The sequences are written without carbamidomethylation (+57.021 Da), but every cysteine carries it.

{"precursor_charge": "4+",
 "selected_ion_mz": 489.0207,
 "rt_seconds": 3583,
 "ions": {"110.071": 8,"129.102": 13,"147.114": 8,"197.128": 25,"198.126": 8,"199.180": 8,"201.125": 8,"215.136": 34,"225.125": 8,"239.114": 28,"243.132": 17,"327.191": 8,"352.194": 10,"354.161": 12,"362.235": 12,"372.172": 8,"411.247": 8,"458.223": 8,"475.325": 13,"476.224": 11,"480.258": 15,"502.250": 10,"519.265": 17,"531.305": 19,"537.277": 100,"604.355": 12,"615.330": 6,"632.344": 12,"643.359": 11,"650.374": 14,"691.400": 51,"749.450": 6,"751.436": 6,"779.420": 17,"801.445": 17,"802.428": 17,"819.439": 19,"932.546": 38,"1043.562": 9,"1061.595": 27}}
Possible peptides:
1. HTLQGLEIELQSELSKK - 99%
Modifications: none | Elemental formula: C85H145N23O29 | Monoisotopic mass: 1952.0579 Da | Explained intensity: 75% | Neutral mass: 1952.054 Da | Order not shown by the fragments: H1-T2, L10-Q11, S15-K16
Fragment assignments: 537.277 -> b(5) | 691.400 -> y(6) | 932.546 -> y(8) | 239.114 -> b(2) | 1061.595 -> y(9) | 531.305 -> y(9)++ | 802.428 -> y(7)-NH3 | 243.132 -> internal-LE | 519.265 -> b(5)-H2O | 779.420 -> b(7) | 801.445 -> y(14)++ | 480.258 -> b(4) | 650.374 -> b(6) | 129.102 -> y(1)-H2O | 475.325 -> y(4) | 362.235 -> y(3) | 604.355 -> y(5) | 632.344 -> b(6)-H2O | 643.359 -> y(11)-H2O++ | 352.194 -> b(3) | 1043.562 -> y(9)-H2O | 110.071 -> imm H | 147.114 -> y(1) | 201.125 -> internal-LS | 225.125 -> internal-LE-H2O | 458.223 -> internal-ELQS

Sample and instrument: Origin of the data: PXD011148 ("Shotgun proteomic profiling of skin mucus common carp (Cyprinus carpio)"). The biological source of the sample is Cyprinus carpio. The sample: material: skin mucus; treatment: Ichthyophthirius multifiliis exposure by cohabitation; time: 1 day post-exposure; group: exposed 1 day. Protease for the digest: trypsin. Run on TripleTOF 5600.